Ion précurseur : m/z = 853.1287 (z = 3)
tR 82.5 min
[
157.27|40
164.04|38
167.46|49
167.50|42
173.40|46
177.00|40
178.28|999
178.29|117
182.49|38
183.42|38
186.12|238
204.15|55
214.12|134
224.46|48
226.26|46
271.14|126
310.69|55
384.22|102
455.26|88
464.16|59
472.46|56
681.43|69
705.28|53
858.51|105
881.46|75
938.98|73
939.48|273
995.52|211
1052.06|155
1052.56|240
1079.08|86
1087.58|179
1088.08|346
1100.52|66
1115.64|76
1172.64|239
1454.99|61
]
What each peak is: a(2) 186.12; b(2) 214.12; b(3) 271.14; b(4) 384.22; b(5) 455.26; b(7) 681.43; y(7) 858.51; y(16) 2+ 881.46; y(17) 2+ 938.98; y(18) 2+ 995.52; y(19) 2+ 1052.06; y(19) 2+ isotope 1052.56; y(20)-NH3 2+ 1079.08; y(20) 2+ 1087.58; y(20) 2+ isotope 1088.08; y(10) 1115.64; y(22) 2+ 1172.64
Call: NVGLALIDSETSEIGTVVDVEIRK
Estimated probability: 0.90
Not ruled out: none found
Modifications: none; Formula: C110H189N29O40; Explained intensity: 53%; Cleavages seen: 9 of 23; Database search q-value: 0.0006; From protein: Aminomethyltransferase (gcvT, P54378); Residues: 324-347; Measured neutral mass: 2556.364 Da; Order not shown by the fragments: N1-V2, S9-I14, G15-V17, V18-K24

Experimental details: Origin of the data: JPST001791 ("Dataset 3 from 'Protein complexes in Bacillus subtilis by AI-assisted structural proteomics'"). The biological material was derived from Bacillus subtilis subsp. subtilis str. 168. Protease used: trypsin. Data acquired on Orbitrap Fusion Lumos.